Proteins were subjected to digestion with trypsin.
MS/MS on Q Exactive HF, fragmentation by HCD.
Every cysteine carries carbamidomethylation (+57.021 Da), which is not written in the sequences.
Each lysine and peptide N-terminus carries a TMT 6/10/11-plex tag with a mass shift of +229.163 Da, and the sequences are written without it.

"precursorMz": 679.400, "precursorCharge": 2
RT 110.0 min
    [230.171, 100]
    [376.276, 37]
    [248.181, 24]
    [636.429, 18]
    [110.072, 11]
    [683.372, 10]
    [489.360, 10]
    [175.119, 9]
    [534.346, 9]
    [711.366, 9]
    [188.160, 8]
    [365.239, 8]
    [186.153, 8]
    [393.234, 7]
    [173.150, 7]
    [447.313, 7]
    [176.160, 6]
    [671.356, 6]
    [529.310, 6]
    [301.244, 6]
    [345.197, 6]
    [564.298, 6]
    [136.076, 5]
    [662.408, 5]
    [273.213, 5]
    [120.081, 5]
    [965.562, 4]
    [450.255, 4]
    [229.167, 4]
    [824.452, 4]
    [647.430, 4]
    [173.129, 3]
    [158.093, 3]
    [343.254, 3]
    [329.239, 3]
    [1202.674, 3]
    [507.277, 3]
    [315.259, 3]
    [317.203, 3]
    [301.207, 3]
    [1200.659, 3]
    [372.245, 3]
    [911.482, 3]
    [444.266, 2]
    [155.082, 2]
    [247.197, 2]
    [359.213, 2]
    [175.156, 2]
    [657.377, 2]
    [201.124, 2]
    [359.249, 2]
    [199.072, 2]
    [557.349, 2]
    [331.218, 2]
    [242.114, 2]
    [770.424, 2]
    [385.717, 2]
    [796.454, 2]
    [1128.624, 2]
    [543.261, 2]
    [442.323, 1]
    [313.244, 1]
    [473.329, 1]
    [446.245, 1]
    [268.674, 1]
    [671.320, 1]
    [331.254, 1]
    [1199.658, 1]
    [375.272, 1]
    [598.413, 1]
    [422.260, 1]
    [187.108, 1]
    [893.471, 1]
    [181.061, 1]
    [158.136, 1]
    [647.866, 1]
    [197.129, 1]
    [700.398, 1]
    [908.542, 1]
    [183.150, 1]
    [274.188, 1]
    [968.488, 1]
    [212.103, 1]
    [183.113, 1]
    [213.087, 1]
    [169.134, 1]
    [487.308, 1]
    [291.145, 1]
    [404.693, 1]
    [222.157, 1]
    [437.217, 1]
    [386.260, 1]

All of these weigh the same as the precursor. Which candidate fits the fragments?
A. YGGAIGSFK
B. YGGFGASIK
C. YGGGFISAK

Answer: C
Counting the matched b and y ions gives 6 for A, 9 for B and 13 for C.

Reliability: very high, 99%
What each peak is: 120.081 -> immonium F, 136.076 -> immonium Y, 230.171 -> whole tag, 359.249 -> y1-NH3, 365.239 -> a1, 376.276 -> y1, 393.234 -> b1, 422.260 -> a2, 447.313 -> y2, 450.255 -> b2, 507.277 -> b3, 534.346 -> y3, 564.298 -> b4, 647.430 -> y4, 683.372 -> a5, 711.366 -> b5, 796.454 -> a6, 824.452 -> b6, 893.471 -> b7-H2O, 908.542 -> y7, 911.482 -> b7, 965.562 -> y8